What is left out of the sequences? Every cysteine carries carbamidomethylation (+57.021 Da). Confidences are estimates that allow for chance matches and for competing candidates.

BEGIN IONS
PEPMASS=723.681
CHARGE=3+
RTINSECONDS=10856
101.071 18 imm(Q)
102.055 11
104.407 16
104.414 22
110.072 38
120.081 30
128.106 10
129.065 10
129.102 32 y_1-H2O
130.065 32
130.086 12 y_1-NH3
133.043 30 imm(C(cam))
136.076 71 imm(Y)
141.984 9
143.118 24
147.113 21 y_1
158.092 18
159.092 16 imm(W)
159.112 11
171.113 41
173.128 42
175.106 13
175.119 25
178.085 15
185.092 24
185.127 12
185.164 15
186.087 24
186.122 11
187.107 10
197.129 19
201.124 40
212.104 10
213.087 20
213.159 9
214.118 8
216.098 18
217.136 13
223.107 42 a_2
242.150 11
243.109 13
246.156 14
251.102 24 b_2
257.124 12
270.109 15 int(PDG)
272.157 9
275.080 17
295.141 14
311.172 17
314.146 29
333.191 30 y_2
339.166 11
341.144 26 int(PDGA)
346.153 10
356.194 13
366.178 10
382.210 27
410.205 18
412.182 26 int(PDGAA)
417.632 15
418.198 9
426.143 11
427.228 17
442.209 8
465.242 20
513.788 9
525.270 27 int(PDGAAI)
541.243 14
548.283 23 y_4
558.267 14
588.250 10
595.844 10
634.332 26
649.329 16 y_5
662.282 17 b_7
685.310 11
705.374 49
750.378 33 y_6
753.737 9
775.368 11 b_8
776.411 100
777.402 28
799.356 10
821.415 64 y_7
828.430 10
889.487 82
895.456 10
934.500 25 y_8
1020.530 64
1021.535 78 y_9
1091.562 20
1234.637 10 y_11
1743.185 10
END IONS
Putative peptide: YSPDGAAICNVSIATTSQWK (very strong, 99%)
PTMs: only the fixed ones
Chemical formula: C94H145N25O32S
Explained intensity: 32%
Backbone bonds with an ion: 12 of 19
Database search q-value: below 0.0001
From protein: Single-stranded DNA-binding protein (ssb, P66847)
Precursor neutral mass: 2168.021 Da
Residues the ladder does not order: Y1-S2, P3-A7, N10-V11, S17-Q18
Likely interfering peptide: LGANAMLAASMAVAR/2 at m/z 723.88, with b_2 171.113, y_1 175.119, b_3 242.150, y_2 246.156, b_4 356.194, b_5 427.228, b_6 558.267, y_6 634.332, y_7 705.374, y_8 776.411, y_9 889.487, y_10 1020.530

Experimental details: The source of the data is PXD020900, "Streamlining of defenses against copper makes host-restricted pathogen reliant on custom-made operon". The material is from Bordetella bronchiseptica. The sample: material: cells; medium: Stainer-Scholte medium. Enzymatic digestion was performed using trypsin. These spectra were measured on Q Exactive.